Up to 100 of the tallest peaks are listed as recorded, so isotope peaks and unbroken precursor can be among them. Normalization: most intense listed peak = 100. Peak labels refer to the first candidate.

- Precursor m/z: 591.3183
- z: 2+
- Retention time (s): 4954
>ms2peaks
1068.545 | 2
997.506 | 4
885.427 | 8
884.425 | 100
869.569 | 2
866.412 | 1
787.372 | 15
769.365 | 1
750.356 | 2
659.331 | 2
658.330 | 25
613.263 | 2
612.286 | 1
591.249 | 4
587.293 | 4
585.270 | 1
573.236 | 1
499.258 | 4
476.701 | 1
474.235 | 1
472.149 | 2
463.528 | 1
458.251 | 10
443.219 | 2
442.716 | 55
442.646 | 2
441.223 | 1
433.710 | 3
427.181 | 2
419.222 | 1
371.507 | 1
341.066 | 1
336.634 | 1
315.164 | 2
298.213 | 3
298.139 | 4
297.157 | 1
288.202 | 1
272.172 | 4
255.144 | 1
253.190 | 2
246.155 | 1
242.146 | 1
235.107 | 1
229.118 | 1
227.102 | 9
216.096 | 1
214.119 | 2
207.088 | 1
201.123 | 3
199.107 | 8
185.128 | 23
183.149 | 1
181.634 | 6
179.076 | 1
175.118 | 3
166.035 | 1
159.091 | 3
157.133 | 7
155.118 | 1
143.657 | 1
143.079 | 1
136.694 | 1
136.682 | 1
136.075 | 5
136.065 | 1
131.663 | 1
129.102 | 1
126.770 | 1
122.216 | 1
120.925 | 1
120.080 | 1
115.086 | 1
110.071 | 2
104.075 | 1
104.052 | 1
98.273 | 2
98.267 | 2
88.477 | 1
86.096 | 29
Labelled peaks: 175.12 is y1 +R | 272.17 is y2 +P | 458.25 is y3 +W | 587.29 is y4 +E | 658.33 is y5 +A | 787.37 is y6 +E | 884.43 is y7 +P | 442.72 is y7++ | 997.51 is y8 +I | 499.26 is y8++ | 1068.55 is y9 +A | 185.13 is b2 +LA | 298.21 is b3 +I | 255.14 is y2-NH3 | 441.22 is y3-NH3 | 769.37 is y6-H2O | 866.41 is y7-H2O | 433.71 is y7-H2O++ | 157.13 is a2 | 199.11 is internal PE-CO | 227.10 is internal PE | 298.14 is internal PEA | 427.18 is internal PEAE | 613.26 is internal PEAEW | 86.10 is immonium L/I | 159.09 is immonium W | 443.22 is y7++ isotope | 659.33 is y5 isotope | 885.43 is y7 isotope
Top candidate: LAIPEAEWPR - 0.99
PTMs: none; Chemical formula: C55H84N14O15; Calculated monoisotopic mass: 1180.6241 Da; Mass error: -1.7 ppm; Intensity explained: 82%; Backbone bonds with an ion: 9 of 9; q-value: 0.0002; Stretches of unproven order: none

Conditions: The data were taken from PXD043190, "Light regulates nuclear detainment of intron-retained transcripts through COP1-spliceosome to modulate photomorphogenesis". Material from Arabidopsis thaliana was analysed. Sample conditions: genotype: DCS3 overexpression (HA tag); treatment: immunoprecipitation bait DCS3 (HA tag). The enzyme used for digestion was trypsin. Fragment spectra were generated by HCD and measured on Orbitrap Fusion.